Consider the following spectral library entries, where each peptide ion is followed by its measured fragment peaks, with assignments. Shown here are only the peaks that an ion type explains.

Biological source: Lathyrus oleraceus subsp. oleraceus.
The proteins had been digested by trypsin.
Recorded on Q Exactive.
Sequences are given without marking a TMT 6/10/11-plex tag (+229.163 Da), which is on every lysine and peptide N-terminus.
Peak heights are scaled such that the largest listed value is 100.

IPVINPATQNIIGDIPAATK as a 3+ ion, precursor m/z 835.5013
141.1022(8) <int PA-CO>
169.0971(13) <int PA>
228.1342(8) <int IN>
230.1134(8) <int TQ>
230.1701(53) <cleaved tag>
243.1086(7) <int QN>
252.1341(14) <int PAT-H2O>
270.1447(7) <int PAT>
286.1397(7) <int IGD>
315.2592(16) <a1>
343.2539(47) <b1>
344.1563(7) <int TQN>
376.2754(28) <y1>
424.2551(7) <int PVIN>
477.3232(21) <y2>
511.3801(6) <a3>
512.2467(6) <int PATQN>
539.3752(31) <b3>
548.3604(22) <y3>
619.3976(13) <y4>
624.4641(6) <a4>
652.4592(38) <b4>
716.4498(93) <y5>
738.5076(6) <a5>
766.5020(100) <b5>
829.5341(10) <y6>
863.5579(14) <b6>
934.5925(21) <b7>
1001.5821(13) <y8>
1017.6234(6) <b8-H2O>
1035.6420(12) <b8>
1277.7435(7) <b10>
Posterior probability: 99%

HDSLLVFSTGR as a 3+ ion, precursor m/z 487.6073
110.0715(4) <Imm-H>
120.0810(24) <Imm-F>
158.0924(11) <y1-NH3>
175.1190(12) <y1>
184.1182(6) <b1 2+>
215.1139(9) <y2-NH3>
230.1701(20) <cleaved tag>
232.1402(4) <y2>
316.1618(7) <y3-NH3>
333.1877(7) <y3>
339.2336(10) <a1>
367.2289(17) <b1>
420.2198(24) <y4>
482.2562(51) <b2>
541.2941(14) <a3>
549.2787(4) <y5-H2O>
551.2777(39) <b3-H2O>
567.2886(49) <y5>
569.2880(100) <b3>
654.3773(35) <a4>
664.3600(7) <b4-H2O>
666.3568(25) <y6>
682.3721(50) <b4>
767.4612(6) <a5>
779.4416(9) <y7>
795.4578(13) <b5>
Posterior probability: 99%

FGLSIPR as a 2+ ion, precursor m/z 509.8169
112.0871(8) <Imm-R-NH3>
120.0804(16) <Imm-F>
175.1189(35) <y1>
230.1701(100) <cleaved tag>
255.1451(39) <y2-NH3>
272.1716(17) <y2>
377.2390(9) <b1>
434.2600(17) <b2>
519.3488(10) <a3>
547.3455(25) <b3>
606.3804(10) <a4>
616.3652(13) <b4-H2O>
634.3762(63) <b4>
1018.6265(43) <parent>
Posterior probability: 99%

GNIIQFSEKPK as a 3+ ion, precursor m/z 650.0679
120.0809(7) <Imm-F>
230.1701(100) <cleaved tag>
287.1912(13) <b1>
373.2391(9) <a2>
376.2754(24) <y1>
401.2344(44) <b2>
455.3168(8) <y2-H2O>
473.3282(79) <y2>
486.3237(38) <a3>
514.3185(58) <b3>
627.4024(35) <b4>
727.4671(6) <a5>
755.4602(31) <b5>
902.5294(11) <b6>
1046.6624(16) <y5>
1118.6022(14) <b8>
1193.7292(7) <y6>
1321.7860(7) <y7>
1434.8674(6) <y8>
1447.8690(9) <a9>
1475.8650(10) <b9>
Posterior probability: 99%

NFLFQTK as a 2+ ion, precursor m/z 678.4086
120.0811(8) <Imm-F>
230.1702(100) <cleaved tag>
316.2180(19) <a1>
344.2129(62) <b1>
376.2756(29) <y1>
463.2866(42) <a2>
477.3234(33) <y2>
491.2818(65) <b2>
576.3707(13) <a3>
588.3576(9) <y3-NH3>
604.3661(42) <b3>
605.3807(28) <y3>
669.8961(5) <parent-NH3 2+>
723.4394(7) <a4>
751.4337(25) <b4>
752.4506(31) <y4>
851.4957(5) <a5>
865.5349(10) <y5>
879.4931(21) <b5>
1012.6057(6) <y6>
1355.8082(48) <parent>
Posterior probability: 99%